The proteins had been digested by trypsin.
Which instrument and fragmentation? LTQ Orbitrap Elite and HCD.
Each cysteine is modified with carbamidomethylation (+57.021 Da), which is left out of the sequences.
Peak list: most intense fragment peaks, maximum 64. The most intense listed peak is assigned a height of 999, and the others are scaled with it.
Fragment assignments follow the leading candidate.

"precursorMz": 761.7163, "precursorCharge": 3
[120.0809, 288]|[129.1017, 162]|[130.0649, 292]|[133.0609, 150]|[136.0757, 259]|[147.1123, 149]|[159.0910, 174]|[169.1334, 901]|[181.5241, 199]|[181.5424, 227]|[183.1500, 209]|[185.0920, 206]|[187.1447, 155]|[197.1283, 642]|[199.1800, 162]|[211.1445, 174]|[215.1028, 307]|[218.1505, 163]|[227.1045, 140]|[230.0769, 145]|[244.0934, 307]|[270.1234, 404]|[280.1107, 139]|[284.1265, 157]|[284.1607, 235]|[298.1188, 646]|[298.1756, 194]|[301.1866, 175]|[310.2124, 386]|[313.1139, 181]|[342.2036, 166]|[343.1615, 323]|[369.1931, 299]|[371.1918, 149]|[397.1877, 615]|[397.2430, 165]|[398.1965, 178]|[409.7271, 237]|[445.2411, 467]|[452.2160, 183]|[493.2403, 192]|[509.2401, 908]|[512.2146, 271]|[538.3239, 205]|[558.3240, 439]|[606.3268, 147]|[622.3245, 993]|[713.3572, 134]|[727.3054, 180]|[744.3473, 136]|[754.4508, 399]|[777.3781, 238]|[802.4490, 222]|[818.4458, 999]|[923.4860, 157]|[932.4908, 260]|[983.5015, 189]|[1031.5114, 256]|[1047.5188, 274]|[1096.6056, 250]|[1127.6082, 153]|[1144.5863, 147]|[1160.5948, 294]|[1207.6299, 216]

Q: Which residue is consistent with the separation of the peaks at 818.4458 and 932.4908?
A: For a gap of 114.0450, the match is asparagine (N), with residue mass 114.0429.

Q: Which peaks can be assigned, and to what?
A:
- y1 +K, 147.1123
- y2 +A, 218.1505
- y4 +SM(+15.99), 452.2160
- y5 +G, 509.2401
- y6 +L, 622.3245
- y8 +PV, 818.4458
- y8 2+, 409.7271
- y9 +N, 932.4908
- y10 +D, 1047.5188
- y11 +L, 1160.5948
- b2 +(-17.03)-QW, 298.1188
- b3 +V, 397.1877
- b4 +D, 512.2146
- b6 +QS, 727.3054
- y1-H2O, 129.1017
- y3-CH4SO, 301.1866
- y5-CH4SO, 445.2411
- y6-CH4SO, 558.3240
- y8-CH4SO, 754.4508
- y11-CH4SO, 1096.6056
- b2-H2O, 280.1107
- a2, 270.1234
- a3, 369.1931
- int(SPV), 284.1607
- int(PVL), 310.2124
- int(LLD), 342.2036
- int(VDQ), 343.1615
- int(SSPV), 371.1918
- int(SPVL), 397.2430
- int(PVLLD), 538.3239
- imm. W, 159.0910

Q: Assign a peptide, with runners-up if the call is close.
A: (-17.03)-QWVDQSSPVLLDNPVLGSM(+15.99)AK
Posterior probability: 99%

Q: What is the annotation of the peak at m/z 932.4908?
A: The peak at m/z 932.4908 is assigned to y9, which represents the last 9 residues (NPVLGSMAK), charge 1+.

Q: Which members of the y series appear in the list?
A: y1, y2, y4, y5, y6, y8, y9, y10 and y11.